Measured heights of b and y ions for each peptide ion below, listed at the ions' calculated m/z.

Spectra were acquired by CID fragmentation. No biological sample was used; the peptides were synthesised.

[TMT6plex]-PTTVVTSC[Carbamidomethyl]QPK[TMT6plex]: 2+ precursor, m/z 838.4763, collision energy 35
376.28 | 13 <y1>
428.27 | 12 <b2>
473.33 | 100 <y2>
529.32 | 35 <b3>
601.39 | 11 <y3>
628.39 | 62 <b4>
727.46 | 65 <b5>
761.42 | 23 <y4>
828.50 | 13 <b6>
848.45 | 23 <y5>
915.53 | 12 <b7>
949.50 | 70 <y6>
1048.57 | 75 <y7>
1075.57 | 12 <b8>
1147.63 | 23 <y8>
1203.62 | 58 <b9>
1248.68 | 13 <y9>
1300.68 | 1 <b10>
1349.73 | 6 <y10>

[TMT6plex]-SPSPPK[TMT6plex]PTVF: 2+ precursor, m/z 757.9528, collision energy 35
317.20 | 45 <b1>
414.26 | 1 <b2>
459.29 | 1 <y6(2+)>
463.26 | 6 <y4>
501.29 | 30 <b3>
507.81 | 44 <y7(2+)>
526.83 | 78 <b6(2+)>
551.33 | 1 <y8(2+)>
575.36 | 2 <b7(2+)>
599.86 | 10 <y9(2+)>
625.88 | 52 <b8(2+)>
675.41 | 100 <b9(2+)>
820.51 | 5 <y5>
917.57 | 12 <y6>
1014.62 | 68 <y7>
1052.65 | 15 <b6>
1101.65 | 7 <y8>
1198.70 | 66 <y9>

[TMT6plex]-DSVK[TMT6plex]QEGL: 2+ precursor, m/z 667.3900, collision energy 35
345.20 | 31 <b1>
432.23 | 7 <b2>
444.78 | 19 <b4(2+)>
495.30 | 11 <y7(2+)>
508.81 | 20 <b5(2+)>
531.30 | 5 <b3>
573.33 | 100 <b6(2+)>
601.84 | 38 <b7(2+)>
803.48 | 19 <y5>
888.56 | 4 <b4>
902.55 | 6 <y6>
989.58 | 58 <y7>
1145.66 | 1 <b6>

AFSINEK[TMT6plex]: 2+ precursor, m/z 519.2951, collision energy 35
219.11 | 9 <b2>
306.14 | 14 <b3>
366.73 | 5 <y4(2+)>
376.28 | 83 <y1>
410.24 | 50 <y5(2+)>
419.23 | 18 <b4>
483.78 | 4 <y6(2+)>
533.27 | 5 <b5>
619.36 | 100 <y3>
662.31 | 14 <b6>
732.45 | 14 <y4>
819.48 | 27 <y5>

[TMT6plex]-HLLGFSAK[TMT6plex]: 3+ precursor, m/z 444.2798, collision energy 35
240.66 | 5 <b2(2+)>
267.68 | 14 <y3(2+)>
297.20 | 22 <b3(2+)>
325.71 | 42 <b4(2+)>
341.21 | 14 <y4(2+)>
367.23 | 14 <b1>
369.72 | 7 <y5(2+)>
376.28 | 93 <y1>
399.25 | 86 <b5(2+)>
426.26 | 6 <y6(2+)>
447.31 | 6 <y2>
478.28 | 24 <b7(2+)>
480.31 | 36 <b2>
482.81 | 3 <y7(2+)>
534.34 | 100 <y3>
593.40 | 43 <b3>
650.42 | 40 <b4>
681.41 | 7 <y4>
738.43 | 25 <y5>
797.49 | 13 <b5>

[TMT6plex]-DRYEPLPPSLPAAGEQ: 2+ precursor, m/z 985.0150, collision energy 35
345.20 | 8 <b1>
404.18 | 3 <y4>
501.30 | 4 <b2>
572.27 | 40 <y6>
599.33 | 2 <b8(2+)>
642.84 | 11 <b9(2+)>
664.36 | 6 <b3>
685.35 | 14 <y7>
699.38 | 18 <b10(2+)>
747.91 | 8 <b11(2+)>
772.38 | 2 <y8>
783.43 | 28 <b12(2+)>
793.40 | 42 <b4>
812.92 | 2 <y15(2+)>
818.95 | 30 <b13(2+)>
847.46 | 19 <b14(2+)>
869.44 | 8 <y9>
890.46 | 6 <b5>
911.98 | 89 <b15(2+)>
966.49 | 82 <y10>
1003.54 | 100 <b6>
1100.59 | 13 <b7>
1176.63 | 10 <y12>
1197.65 | 2 <b8>
1284.68 | 12 <b9>
1305.67 | 1 <y13>
1397.76 | 57 <b10>
1565.85 | 4 <b12>
1624.83 | 9 <y15>
1636.89 | 2 <b13>
1693.91 | 2 <b14>
1822.95 | 2 <b15>

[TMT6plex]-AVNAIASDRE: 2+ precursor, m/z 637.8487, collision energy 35
301.21 | 37 <b1>
304.16 | 73 <y2>
400.28 | 21 <b2>
419.19 | 4 <y3>
487.75 | 2 <y9(2+)>
506.22 | 12 <y4>
514.32 | 26 <b3>
564.32 | 63 <b9(2+)>
577.26 | 26 <y5>
585.36 | 55 <b4>
690.34 | 18 <y6>
698.44 | 75 <b5>
761.38 | 18 <y7>
769.48 | 54 <b6>
856.51 | 13 <b7>
875.42 | 47 <y8>
971.54 | 100 <b8>
974.49 | 35 <y9>

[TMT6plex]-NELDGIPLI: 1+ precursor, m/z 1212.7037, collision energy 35
473.26 | 3 <b2>
586.34 | 4 <b3>
701.37 | 32 <b4>
758.39 | 31 <b5>
871.47 | 100 <b6>
968.53 | 2 <b7>
1081.61 | 12 <b8>

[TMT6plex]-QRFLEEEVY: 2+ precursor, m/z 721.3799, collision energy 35
281.15 | 1 <y2>
358.23 | 1 <b1>
387.74 | 2 <b4(2+)>
452.27 | 9 <b5(2+)>
514.33 | 1 <b2>
516.79 | 20 <b6(2+)>
539.23 | 2 <y4>
581.31 | 100 <b7(2+)>
630.84 | 83 <b8(2+)>
661.40 | 1 <b3>
774.48 | 2 <b4>
903.52 | 3 <b5>
1032.57 | 3 <b6>
1084.53 | 1 <y8>
1161.61 | 10 <b7>
1260.68 | 2 <b8>

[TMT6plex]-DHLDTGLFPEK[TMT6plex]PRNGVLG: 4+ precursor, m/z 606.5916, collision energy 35
298.17 | 2 <b3(2+)>
345.21 | 3 <y4>
355.69 | 17 <b4(2+)>
356.71 | 5 <y7(2+)>
406.21 | 5 <b5(2+)>
432.59 | 3 <y10(3+)>
434.72 | 35 <b6(2+)>
481.62 | 3 <y11(3+)>
482.26 | 30 <b2>
491.26 | 22 <b7(2+)>
519.31 | 1 <y12(3+)>
535.34 | 10 <y8(2+)>
538.32 | 1 <y13(3+)>
564.80 | 8 <b8(2+)>
571.32 | 1 <b11(3+)>
572.00 | 3 <y14(3+)>
595.34 | 6 <b3>
613.32 | 1 <b9(2+)>
648.39 | 100 <y10(2+)>
677.85 | 1 <b10(2+)>
693.72 | 2 <b14(3+)>
693.72 | 2 <y17(3+)>
710.37 | 3 <b4>
712.41 | 4 <y7>
721.92 | 54 <y11(2+)>
745.75 | 11 <b16(3+)>
778.46 | 15 <y12(2+)>
806.97 | 29 <y13(2+)>
856.47 | 1 <b11(2+)>
857.50 | 32 <y14(2+)>
868.44 | 4 <b6>
915.01 | 27 <y15(2+)>
981.52 | 4 <b7>
1128.59 | 1 <b8>

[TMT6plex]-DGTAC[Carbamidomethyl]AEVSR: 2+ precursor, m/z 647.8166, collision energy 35
262.15 | 3 <y2>
345.20 | 45 <b1>
361.22 | 42 <y3>
402.22 | 6 <b2>
475.72 | 5 <y9(2+)>
490.26 | 4 <y4>
503.27 | 15 <b3>
561.30 | 9 <y5>
574.30 | 20 <b4>
721.33 | 10 <y6>
734.33 | 26 <b5>
792.37 | 18 <y7>
805.37 | 24 <b6>
893.41 | 9 <y8>
934.41 | 100 <b7>
950.44 | 82 <y9>
1033.48 | 34 <b8>
1120.51 | 23 <b9>

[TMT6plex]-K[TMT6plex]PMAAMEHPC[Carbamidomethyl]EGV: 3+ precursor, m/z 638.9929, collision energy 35
294.22 | 4 <b1(2+)>
408.26 | 2 <b3(2+)>
443.78 | 6 <b4(2+)>
464.18 | 2 <y4>
479.69 | 5 <y8(2+)>
515.21 | 2 <y9(2+)>
544.82 | 7 <b6(2+)>
550.73 | 18 <y10(2+)>
561.23 | 47 <y5>
587.43 | 7 <b1>
609.34 | 60 <b7(2+)>
664.78 | 7 <y12(2+)>
677.87 | 100 <b8(2+)>
698.29 | 1 <y6>
726.40 | 2 <b9(2+)>
870.94 | 1 <b11(2+)>
899.45 | 1 <b12(2+)>
957.60 | 1 <b5>
958.38 | 1 <y8>
1029.41 | 2 <y9>
1088.64 | 2 <b6>
1217.68 | 10 <b7>
1328.54 | 2 <y12>

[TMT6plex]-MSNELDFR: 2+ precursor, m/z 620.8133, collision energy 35
322.19 | 67 <y2>
361.21 | 2 <b1>
550.30 | 3 <y4>
562.29 | 1 <b3>
691.33 | 7 <b4>
804.41 | 3 <b5>
880.42 | 2 <y7>
919.44 | 100 <b6>
1066.51 | 2 <b7>